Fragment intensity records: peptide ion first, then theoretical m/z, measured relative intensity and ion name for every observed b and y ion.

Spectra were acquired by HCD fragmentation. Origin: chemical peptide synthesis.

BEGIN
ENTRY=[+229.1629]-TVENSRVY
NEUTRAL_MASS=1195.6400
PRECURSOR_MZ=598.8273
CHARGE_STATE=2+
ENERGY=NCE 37
|mz|Abund|ion|
|:---|:---|:---|
|182.081|585|y1|
|281.150|97|y2|
|331.218|560|b1|
|430.286|487|b2|
|437.251|122|y3|
|458.756|999|b6^2|
|524.283|146|y4|
|559.329|901|b3|
|638.326|366|y5|
|673.372|828|b4|
|760.404|463|b5|
|767.368|195|y6|
|866.437|341|y7|
END

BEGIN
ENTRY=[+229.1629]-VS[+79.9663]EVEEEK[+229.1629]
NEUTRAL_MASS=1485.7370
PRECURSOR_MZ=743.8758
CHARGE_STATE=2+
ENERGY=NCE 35
|mz|Abund|ion|
|:---|:---|:---|
|329.239|999|b1|
|376.276|929|y1|
|496.237|110|b2|
|505.318|539|y2|
|625.280|80|b3|
|634.361|430|y3|
|724.348|150|b4|
|763.404|460|y4|
|853.391|60|b5|
|862.472|350|y5|
|982.433|60|b6|
|991.515|310|y6|
|1111.476|50|b7|
|1158.513|40|y7|
END

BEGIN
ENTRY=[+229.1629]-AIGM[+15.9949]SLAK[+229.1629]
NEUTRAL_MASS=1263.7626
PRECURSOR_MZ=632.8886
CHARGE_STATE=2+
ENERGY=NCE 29
|mz|Abund|ion|
|:---|:---|:---|
|301.207|843|b1|
|376.276|441|y1|
|414.291|999|b2|
|447.313|441|y2|
|471.313|195|b3|
|560.397|285|y3|
|618.348|298|b4|
|647.429|428|y4|
|705.380|104|b5|
|794.464|65|y5|
|818.464|221|b6|
|851.486|623|y6|
|889.501|195|b7|
|964.570|441|y7|
END